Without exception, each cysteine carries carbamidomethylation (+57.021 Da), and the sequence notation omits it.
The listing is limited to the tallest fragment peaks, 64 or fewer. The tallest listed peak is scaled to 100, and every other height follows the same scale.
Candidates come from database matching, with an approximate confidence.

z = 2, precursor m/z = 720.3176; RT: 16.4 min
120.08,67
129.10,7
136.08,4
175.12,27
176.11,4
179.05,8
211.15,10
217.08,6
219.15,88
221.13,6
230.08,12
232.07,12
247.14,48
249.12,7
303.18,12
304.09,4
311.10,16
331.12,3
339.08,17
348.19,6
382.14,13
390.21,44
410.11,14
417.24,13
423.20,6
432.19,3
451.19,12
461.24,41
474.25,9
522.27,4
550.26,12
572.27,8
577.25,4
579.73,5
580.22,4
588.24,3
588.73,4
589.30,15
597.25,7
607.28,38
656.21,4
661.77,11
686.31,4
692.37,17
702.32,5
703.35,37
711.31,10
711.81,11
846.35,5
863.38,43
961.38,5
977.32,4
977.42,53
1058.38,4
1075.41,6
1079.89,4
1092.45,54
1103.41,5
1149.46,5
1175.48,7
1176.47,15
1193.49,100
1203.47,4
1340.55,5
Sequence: VFTDNCNQASQR
Confidence: confident, 99%
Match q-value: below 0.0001
Source protein: Uncharacterized protein LOC116304407 isoform X1 (LOC116304407, A0A6P8IS51)
Location: 276-287
Residues whose order the peaks leave open: none
Fragment annotation:
imm F	120.08
y1+	175.12
internal TD	217.08
a2+	219.15
internal FT-CO	221.13
b2+	247.14
internal FT	249.12
y2+	303.18
internal TDN	331.12
b3+	348.19
y3+	390.21
y7++	432.19
y4+	461.24
y5-NH3+	572.27
y10-H2O++	588.24
y10-NH3++	588.73
y5+	589.30
y10++	597.25
y11-H2O++	661.77
y6-NH3+	686.31
y6+	703.35
parent-H2O++	711.31
parent-NH3++	711.81
y7-NH3+	846.35
y7+	863.38
b8-H2O+	961.38
y8+	977.42
y9-NH3+	1075.41
y9+	1092.45
y10-H2O+	1175.48
y10-NH3+	1176.47
y10+	1193.49
y11+	1340.55

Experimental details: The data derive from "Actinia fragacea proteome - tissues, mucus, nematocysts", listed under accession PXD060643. The sample was taken from Actinia fragacea. Digestion was done with trypsin. Data were collected on Q Exactive HF.